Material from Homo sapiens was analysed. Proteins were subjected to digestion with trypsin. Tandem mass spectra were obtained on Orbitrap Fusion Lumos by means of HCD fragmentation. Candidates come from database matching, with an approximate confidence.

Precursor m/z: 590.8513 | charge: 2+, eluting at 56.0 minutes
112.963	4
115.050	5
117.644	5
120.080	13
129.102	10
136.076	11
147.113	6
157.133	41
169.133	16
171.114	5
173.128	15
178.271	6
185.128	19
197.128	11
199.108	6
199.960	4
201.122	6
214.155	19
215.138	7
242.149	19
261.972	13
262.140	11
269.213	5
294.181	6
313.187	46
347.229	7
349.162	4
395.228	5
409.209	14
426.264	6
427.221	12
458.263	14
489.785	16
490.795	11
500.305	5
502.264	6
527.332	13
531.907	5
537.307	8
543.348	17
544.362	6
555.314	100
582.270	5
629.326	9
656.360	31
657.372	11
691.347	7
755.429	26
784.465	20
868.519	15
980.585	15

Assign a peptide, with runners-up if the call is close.
AIQIVTPPVDK
Confidence: 99%

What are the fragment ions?
555.314 = y(5), 313.187 = b(3), 157.133 = a(2), 656.360 = y(6), 755.429 = y(7), 185.128 = b(2), 242.149 = IQ internal, 214.155 = IQ-CO internal, 169.133 = PV-CO internal, 489.785 = y(9)-H2O^2, 868.519 = y(8), 173.128 = VT-CO internal, 458.263 = y(4), 409.209 = PPVD internal, 197.128 = PV internal, 262.140 = y(2), 129.102 = y(1)-H2O, 537.307 = y(5)-H2O, 201.122 = VT internal, 147.113 = y(1), 294.181 = PPV internal, 199.108 = TP internal, 395.228 = VTPP internal, 171.114 = TP-CO internal

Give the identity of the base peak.
m/z 555.314 is assigned as y(5), that is, the last 5 residues (PPVDK), charge 1+.

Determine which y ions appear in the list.
y1, y2, y4, y5, y6, y7 and y8.

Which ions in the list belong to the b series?
b2 and b3.